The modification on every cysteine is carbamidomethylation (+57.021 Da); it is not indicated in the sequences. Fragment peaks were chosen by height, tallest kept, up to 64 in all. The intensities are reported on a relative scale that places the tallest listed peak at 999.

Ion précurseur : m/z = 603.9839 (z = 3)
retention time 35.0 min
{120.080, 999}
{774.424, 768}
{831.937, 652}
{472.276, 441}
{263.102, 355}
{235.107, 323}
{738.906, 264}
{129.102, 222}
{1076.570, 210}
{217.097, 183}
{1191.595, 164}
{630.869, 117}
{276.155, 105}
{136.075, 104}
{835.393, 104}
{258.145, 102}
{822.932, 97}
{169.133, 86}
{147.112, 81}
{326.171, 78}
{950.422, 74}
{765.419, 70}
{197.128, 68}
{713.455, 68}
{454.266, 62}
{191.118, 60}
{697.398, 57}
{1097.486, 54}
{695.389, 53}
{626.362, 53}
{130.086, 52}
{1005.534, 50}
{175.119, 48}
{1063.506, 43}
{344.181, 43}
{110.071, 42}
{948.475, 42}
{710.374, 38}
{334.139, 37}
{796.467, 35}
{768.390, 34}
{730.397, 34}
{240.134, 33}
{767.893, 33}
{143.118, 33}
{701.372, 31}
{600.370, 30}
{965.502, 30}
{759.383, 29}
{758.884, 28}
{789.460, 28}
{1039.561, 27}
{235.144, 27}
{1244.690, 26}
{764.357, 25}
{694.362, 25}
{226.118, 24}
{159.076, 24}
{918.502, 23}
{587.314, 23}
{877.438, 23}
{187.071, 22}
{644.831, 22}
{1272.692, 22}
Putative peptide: FDASEIRYDLKPVEK [99%]
PTMs: none
Chemical formula: C82H128N20O26
Monoisotopic mass: 1808.9309 Da
Share of listed intensity explained: 76%
Cleavages seen: 10 of 14
Observed mass: 1808.930 Da
Peak labels: 147.112 (y1); 276.155 (y2); 472.276 (y4); 600.370 (y5); 713.455 (y6); 630.869 (y10^2+); 695.389 (y11^2+); 738.906 (y12^2+); 774.424 (y13^2+); 831.937 (y14^2+); 263.102 (b2); 334.139 (b3); 1097.486 (b9); 767.893 (b13^2+); 129.102 (y1-18); 130.086 (y1-17); 258.145 (y2-18); 454.266 (y4-18); 730.397 (y12-17^2+); 765.419 (y13-18^2+); 822.932 (y14-18^2+); 759.383 (b13-17^2+); 235.107 (a2); 159.076 (int(AS)); 169.133 (int(PV-28)); 187.071 (int(DA)); 197.128 (int(PV)); 326.171 (int(PVE)); 120.080 (imm. F); 136.075 (imm. Y); 768.390 (b13^2+ isotope)

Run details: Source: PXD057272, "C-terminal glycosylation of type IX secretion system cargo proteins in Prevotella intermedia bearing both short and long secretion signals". The sample was obtained from Prevotella intermedia ATCC 25611 = DSM 20706. The enzyme used for digestion was trypsin. Spectra were acquired on Orbitrap Fusion Lumos.